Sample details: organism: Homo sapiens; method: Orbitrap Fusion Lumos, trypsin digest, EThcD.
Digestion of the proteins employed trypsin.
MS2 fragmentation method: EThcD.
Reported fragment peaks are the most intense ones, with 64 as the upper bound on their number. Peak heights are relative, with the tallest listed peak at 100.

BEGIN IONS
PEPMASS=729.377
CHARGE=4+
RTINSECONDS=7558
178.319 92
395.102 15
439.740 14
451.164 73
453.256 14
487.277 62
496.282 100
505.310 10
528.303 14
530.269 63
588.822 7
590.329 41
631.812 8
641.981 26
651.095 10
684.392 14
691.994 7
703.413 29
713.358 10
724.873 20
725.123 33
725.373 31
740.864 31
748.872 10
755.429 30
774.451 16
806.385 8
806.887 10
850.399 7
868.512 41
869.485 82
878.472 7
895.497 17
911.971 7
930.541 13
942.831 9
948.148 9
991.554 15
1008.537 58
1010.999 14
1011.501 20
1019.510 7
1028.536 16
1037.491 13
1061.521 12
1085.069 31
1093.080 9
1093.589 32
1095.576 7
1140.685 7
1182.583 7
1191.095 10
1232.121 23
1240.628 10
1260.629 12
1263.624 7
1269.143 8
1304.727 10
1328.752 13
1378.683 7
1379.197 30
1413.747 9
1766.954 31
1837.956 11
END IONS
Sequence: HAIGGVLETLPAQMAFLC[Carbamidomethyl]PNVNSYRR (prob. 90%)
Mods: carbamidomethylation on C18
Intensity explained: 41%
Backbone bonds with an ion: 12 of 25
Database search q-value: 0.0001
Labelled peaks: y(11)²⁺ 713.358, y(12)²⁺ 748.872, y(16)³⁺ 641.981, z(10)²⁺ 631.812, z(12)²⁺ 740.864, z(13)²⁺ 806.385, z(17)²⁺ 1010.999, z(18)²⁺ 1061.521, z(20)²⁺ 1182.583, z(21)²⁺ 1232.121, z(22)²⁺ 1260.629, b(9) 878.472, b(9)²⁺ 439.740, b(10) 991.554, b(10)²⁺ 496.282, c(5) 453.256, c(9) 895.497, c(13) 1304.727, c(17) 1766.954, c(25)²⁺ 1379.197, z(10)+H 1263.624, b(10)-H2O²⁺ 487.277, parent-H2O⁴⁺ 724.873, parent-NH3⁴⁺ 725.123, parent-NH3⁴⁺ M+1 725.373, z(13)²⁺ M+1 806.887, z(17)²⁺ M+1 1011.501